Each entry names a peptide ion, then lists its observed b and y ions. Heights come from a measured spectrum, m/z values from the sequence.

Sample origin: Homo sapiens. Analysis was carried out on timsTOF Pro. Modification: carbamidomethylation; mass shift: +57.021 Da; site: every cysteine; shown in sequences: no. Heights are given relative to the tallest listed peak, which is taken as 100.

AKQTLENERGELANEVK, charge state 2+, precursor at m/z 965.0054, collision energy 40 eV
246.181 37 = y2
489.267 27 = y4
560.304 86 = y5
671.372 14 = b6
673.388 16 = y6
785.415 100 = b7
802.430 14 = y7
1015.553 33 = y9
1440.744 14 = b13

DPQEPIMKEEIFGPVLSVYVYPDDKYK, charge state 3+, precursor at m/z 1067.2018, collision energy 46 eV
310.176 32 = y2
438.271 58 = y3
470.188 28 = b4
553.298 13 = y4
680.325 13 = b6
745.382 25 = y12²⁺
765.378 81 = y6
806.390 34 = b14²⁺
843.443 15 = y14²⁺
855.924 77 = b15²⁺
912.466 37 = b16²⁺
928.441 39 = y7
939.460 100 = b8
955.982 38 = b17²⁺
1027.510 41 = y8
1066.551 14 = y18²⁺
1068.503 47 = b9
1136.582 13 = b20²⁺
1190.573 54 = y9
1197.546 57 = b10
1289.641 19 = y10
1365.709 19 = y23²⁺
1489.757 57 = y12

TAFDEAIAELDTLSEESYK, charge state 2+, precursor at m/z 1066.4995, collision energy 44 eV
310.176 45 = y2
397.208 31 = y3
435.187 41 = b4
526.251 51 = y4
564.230 36 = b5
635.267 100 = b6
655.293 39 = y5
742.325 23 = y6
748.351 22 = b7
819.388 39 = b8
855.409 26 = y7
948.431 9 = b9
956.457 18 = y8
1071.484 27 = y9
1176.542 9 = b11
1184.568 55 = y10
1313.611 41 = y11
1384.648 24 = y12
1497.732 19 = y13

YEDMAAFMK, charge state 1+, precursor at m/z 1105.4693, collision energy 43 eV
408.140 98 = b3
425.222 87 = y3
496.259 76 = y4
567.296 37 = y5
610.218 44 = b5
681.255 100 = b6
698.336 45 = y6
813.363 14 = y7
828.323 66 = b7
959.364 12 = b8

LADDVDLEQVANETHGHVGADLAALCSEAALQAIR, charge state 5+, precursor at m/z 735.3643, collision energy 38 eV
288.203 17 = y2
300.155 17 = b3
359.240 19 = y3
415.182 22 = b4
479.769 18 = y9²⁺
487.299 28 = y4
514.251 17 = b5
559.785 29 = y10²⁺
600.383 23 = y5
629.278 26 = b6
671.420 83 = y6
742.362 4 = b7
742.457 100 = y7
871.404 8 = b8
871.500 32 = y8
958.532 26 = y9
972.458 18 = b18²⁺
983.512 9 = y19²⁺
999.463 8 = b9
1000.969 7 = b19²⁺
1036.488 9 = b20²⁺
1094.001 8 = b21²⁺
1118.562 3 = y10
1150.543 27 = b22²⁺
1221.580 39 = b24²⁺
1231.646 3 = y11
1302.683 15 = y12

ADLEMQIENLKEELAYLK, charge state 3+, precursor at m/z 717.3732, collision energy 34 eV
300.155 51 = b3
423.260 14 = y3
429.198 36 = b4
494.297 18 = y4
497.284 33 = y8²⁺
560.238 46 = b5
607.381 7 = y5
610.848 31 = y10²⁺
643.326 42 = b11²⁺
675.369 84 = y11²⁺
688.297 27 = b6
731.911 74 = y12²⁺
736.424 24 = y6
772.369 22 = b13²⁺
795.940 54 = y13²⁺
801.381 41 = b7
828.911 24 = b14²⁺
861.461 100 = y14²⁺
864.430 7 = b15²⁺
865.467 27 = y7
925.982 53 = y15²⁺
930.424 19 = b8
982.524 43 = y16²⁺
993.562 14 = y8
1040.038 45 = y17²⁺
1044.467 20 = b9
1106.646 7 = y9

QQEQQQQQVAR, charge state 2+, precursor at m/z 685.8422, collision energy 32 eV
257.124 47 = b2
345.224 19 = y3
473.283 60 = y4
514.226 70 = b4
601.342 23 = y5
642.284 100 = b5
729.400 58 = y6
857.459 66 = y7
985.517 21 = y8
1114.560 42 = y9